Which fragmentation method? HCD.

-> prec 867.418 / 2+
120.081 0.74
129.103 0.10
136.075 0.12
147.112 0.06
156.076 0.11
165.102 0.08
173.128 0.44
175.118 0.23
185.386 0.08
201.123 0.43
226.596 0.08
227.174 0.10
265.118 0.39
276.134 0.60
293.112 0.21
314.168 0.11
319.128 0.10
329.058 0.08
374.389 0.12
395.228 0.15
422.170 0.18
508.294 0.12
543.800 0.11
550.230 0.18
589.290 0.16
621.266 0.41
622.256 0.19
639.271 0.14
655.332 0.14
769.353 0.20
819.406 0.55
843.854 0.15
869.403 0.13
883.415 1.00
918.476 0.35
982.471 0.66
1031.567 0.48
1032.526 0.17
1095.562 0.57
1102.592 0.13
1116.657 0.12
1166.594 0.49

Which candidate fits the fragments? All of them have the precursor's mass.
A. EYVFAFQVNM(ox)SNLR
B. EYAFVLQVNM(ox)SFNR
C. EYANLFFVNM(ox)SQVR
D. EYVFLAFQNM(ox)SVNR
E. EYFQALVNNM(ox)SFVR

It is E, EYFQALVNNM(ox)SFVR. Match counts for b and y ions: 2 for A, 3 for B, 2 for C, 2 for D and 10 for E.

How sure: 99%
Marked peaks: y1 +R = 175.118, y4 +SFV = 508.294, y5 +M(ox) = 655.332, y6 +N = 769.353, y7 +N = 883.415, y8 +V = 982.471, y9 +L = 1095.562, y10 +A = 1166.594, b2 +EY = 293.112, b5 +FQA = 639.271, y7-CH4SO = 819.406, y8-CH4SO = 918.476, y10-CH4SO = 1102.592, b3-H2O = 422.170, b4-H2O = 550.230, b5-H2O = 621.266, b5-NH3 = 622.256, a2 = 265.118, internal FQ = 276.134, imm(F) = 120.081, imm(Y) = 136.075